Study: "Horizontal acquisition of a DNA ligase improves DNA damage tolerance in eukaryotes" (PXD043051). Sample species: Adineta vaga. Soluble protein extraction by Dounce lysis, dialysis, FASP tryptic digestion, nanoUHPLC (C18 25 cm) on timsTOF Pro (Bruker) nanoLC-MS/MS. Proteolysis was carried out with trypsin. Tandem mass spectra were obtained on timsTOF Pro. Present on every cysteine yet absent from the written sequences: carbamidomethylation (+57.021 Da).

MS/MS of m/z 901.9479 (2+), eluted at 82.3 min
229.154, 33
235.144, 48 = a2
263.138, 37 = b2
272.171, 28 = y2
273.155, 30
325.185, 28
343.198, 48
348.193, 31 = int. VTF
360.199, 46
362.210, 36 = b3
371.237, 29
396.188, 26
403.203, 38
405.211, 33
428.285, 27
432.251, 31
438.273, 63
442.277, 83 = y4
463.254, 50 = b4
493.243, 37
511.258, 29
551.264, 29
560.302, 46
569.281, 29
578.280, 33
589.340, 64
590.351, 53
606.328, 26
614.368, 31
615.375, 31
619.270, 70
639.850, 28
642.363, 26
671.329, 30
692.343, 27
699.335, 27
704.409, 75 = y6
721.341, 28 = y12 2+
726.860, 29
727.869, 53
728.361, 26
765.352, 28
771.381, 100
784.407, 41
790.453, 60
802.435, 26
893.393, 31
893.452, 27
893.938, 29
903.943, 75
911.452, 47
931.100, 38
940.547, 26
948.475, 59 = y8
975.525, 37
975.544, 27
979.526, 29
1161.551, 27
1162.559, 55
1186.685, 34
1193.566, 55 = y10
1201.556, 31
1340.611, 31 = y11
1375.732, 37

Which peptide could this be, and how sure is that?
YVVTFNMDEYVGLPR (near certain, 99%)

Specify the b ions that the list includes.
b2, b3 and b4.

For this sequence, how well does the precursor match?
The theoretical value, m/z 901.9427, yields a relative error of +5.7 ppm.

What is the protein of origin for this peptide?
Glucosamine-6-phosphate isomerase (EDS130_LOCUS23731, A0A814U9C8, Adineta ricciae), residues 65 to 79; it is shared, with other genes numbering 4.

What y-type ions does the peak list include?
y2, y4, y6, y8, y10, y11 and y12.